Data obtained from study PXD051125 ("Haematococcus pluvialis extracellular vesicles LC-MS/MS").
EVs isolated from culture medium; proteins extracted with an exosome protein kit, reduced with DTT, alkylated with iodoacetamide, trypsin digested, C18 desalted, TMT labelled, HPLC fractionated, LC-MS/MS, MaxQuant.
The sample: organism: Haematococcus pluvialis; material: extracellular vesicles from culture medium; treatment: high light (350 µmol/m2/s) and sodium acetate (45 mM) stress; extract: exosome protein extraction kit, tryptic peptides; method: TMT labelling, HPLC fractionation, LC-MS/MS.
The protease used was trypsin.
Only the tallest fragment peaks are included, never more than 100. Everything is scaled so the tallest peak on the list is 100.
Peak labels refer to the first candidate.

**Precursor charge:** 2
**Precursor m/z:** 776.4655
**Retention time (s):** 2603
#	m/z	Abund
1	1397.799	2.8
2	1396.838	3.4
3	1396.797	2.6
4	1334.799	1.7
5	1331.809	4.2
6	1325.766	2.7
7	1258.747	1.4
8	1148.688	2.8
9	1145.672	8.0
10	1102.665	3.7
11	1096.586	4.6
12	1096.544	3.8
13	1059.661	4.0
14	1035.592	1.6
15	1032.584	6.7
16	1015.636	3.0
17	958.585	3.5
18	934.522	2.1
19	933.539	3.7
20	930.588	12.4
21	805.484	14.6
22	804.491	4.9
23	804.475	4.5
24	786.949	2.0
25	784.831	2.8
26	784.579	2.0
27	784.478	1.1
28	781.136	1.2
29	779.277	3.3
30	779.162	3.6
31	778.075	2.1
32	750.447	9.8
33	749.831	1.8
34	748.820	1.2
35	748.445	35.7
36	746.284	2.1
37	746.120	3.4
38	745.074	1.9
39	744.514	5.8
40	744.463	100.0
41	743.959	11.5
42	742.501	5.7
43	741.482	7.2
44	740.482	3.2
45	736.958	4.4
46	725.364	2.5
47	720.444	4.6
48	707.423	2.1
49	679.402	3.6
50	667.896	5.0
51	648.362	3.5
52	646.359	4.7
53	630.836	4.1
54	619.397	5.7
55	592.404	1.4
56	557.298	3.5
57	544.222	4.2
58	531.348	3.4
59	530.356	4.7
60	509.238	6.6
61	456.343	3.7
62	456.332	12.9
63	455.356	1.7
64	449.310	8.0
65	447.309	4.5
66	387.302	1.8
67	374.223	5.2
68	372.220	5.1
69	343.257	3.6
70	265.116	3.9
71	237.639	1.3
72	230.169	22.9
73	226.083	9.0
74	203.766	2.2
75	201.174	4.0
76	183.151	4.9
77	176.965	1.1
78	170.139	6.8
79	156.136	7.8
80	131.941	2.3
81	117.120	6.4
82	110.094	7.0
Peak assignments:
y2 +AK[TMT6plex]: 447.31
y4 +IM[Oxidation]: 707.42
y5 +P: 804.49
y6 +E: 933.54
y7 +Y: 1096.59
b1 +[TMT6plex]-L: 343.26
b2 +L: 456.34
b3 +Y: 619.40
b4 +E: 748.45
b6 +PI: 958.59
a6: 930.59
p-CH4SO²⁺: 744.46
whole tag: 230.17
Proposed peptide: [TMT6plex]-LLYEPIM[Oxidation]AK[TMT6plex] 0.90
Mods: a TMT 6/10/11-plex tag on the N-terminus, oxidation on M7 and a TMT 6/10/11-plex tag on K9; Theoretical neutral mass: 1550.9148 Da; Mass error: +1.1 ppm; Intensity explained: 41%; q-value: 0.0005; Protein match: Histone deacetylase (HaLaN_05822, A0A699YRX6); Residues the ladder does not order: A8-K9